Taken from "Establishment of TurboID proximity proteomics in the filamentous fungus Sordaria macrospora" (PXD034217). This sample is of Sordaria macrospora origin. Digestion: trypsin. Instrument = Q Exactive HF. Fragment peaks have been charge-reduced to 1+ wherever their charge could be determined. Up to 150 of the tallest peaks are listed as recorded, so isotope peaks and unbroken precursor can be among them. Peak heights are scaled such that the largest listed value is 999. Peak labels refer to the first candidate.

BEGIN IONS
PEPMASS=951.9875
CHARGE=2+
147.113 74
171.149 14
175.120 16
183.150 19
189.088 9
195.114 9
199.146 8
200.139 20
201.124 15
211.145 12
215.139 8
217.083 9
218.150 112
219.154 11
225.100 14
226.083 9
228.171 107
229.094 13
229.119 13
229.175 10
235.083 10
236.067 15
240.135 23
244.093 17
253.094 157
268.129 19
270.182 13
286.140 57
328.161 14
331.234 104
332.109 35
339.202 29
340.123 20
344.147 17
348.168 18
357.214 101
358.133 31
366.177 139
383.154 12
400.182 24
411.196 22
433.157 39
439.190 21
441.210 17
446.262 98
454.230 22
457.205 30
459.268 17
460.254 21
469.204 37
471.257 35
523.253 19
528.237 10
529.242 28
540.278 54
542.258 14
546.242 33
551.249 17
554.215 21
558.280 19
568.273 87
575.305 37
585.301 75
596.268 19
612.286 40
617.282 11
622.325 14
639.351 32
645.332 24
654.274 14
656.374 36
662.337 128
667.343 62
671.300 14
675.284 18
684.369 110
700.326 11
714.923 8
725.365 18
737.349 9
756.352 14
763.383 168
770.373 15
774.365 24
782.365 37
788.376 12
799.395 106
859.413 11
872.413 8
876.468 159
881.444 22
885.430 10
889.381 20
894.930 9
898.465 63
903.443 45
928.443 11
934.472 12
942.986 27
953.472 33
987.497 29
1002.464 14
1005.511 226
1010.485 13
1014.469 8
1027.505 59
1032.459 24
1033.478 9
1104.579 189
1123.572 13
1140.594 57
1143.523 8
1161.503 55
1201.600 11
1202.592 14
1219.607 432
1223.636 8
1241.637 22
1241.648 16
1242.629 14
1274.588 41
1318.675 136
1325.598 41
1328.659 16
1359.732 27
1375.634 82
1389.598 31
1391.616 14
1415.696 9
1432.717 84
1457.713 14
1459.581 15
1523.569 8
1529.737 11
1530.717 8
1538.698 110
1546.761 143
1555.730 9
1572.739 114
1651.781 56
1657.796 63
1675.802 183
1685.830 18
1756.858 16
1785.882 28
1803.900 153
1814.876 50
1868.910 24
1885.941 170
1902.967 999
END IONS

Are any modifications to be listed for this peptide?
No, there is none to report.

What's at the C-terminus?
Lysine (K)

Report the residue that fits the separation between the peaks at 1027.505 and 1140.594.
The step is 113.089; leucine or isoleucine (L/I) has residue mass 113.084 and matches it.

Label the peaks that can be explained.
147.11 y1 +K, 218.15 y2 +A, 331.23 y3 +L, 446.26 y4 +D, 575.31 y5 +E, 662.34 y6 +S, 763.38 y7 +T, 876.47 y8 +L, 1005.51 y9 +E, 1104.58 y10 +V, 1219.61 y11 +D, 1318.68 y12 +V, 1432.72 y13 +N, 1546.76 y14 +N, 1675.80 y15 +E, 1803.90 y16 +K, 228.17 b2 +VK, 357.21 b3 +E, 471.26 b4 +N, 585.30 b5 +N, 684.37 b6 +V, 799.40 b7 +D, 898.47 b8 +V, 1027.51 b9 +E, 1140.59 b10 +L, 1241.64 b11 +T, 1457.71 b13 +SE, 1572.74 b14 +D, 1685.83 b15 +L, 1756.86 b16 +A, 200.14 y2-H2O, 201.12 y2-NH3, 558.28 y5-NH3, 987.50 y9-H2O, 1201.60 y11-H2O, 1415.70 y13-NH3, 1529.74 y14-NH3, 1657.80 y15-H2O, 1785.88 y16-H2O, 211.15 b2-NH3, 339.20 b3-H2O, 454.23 b4-NH3, 568.27 b5-NH3, 667.34 b6-NH3, 782.37 b7-NH3, 881.44 b8-NH3, 1010.49 b9-NH3, 1123.57 b10-NH3, 1223.64 b11-H2O, 656.37 a6, 942.99 precursor-H2O++, 1902.97 precursor, 189.09 internal-TS, 215.14 internal-LT, 217.08 internal-SE, 226.08 internal-EN-H2O, 229.09 internal-NN, 229.12 internal-VE, 244.09 internal-EN, 328.16 internal-NNV, 332.11 internal-SED, 344.15 internal-DVE, 433.16 internal-TSED, 457.21 internal-ENNV, 219.15 y2 isotope, 229.18 b2 isotope

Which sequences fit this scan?
* VKENNVDVELTSEDLAK [very high, 99%]

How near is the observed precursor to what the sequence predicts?
The computed m/z is 951.9864; the error is therefore +1.2 ppm.

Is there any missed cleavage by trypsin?
Number missed: 1, directly after K2.

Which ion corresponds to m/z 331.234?
The annotation at m/z 331.234 is y3, which stands for the last 3 residues (LAK), charge 1+.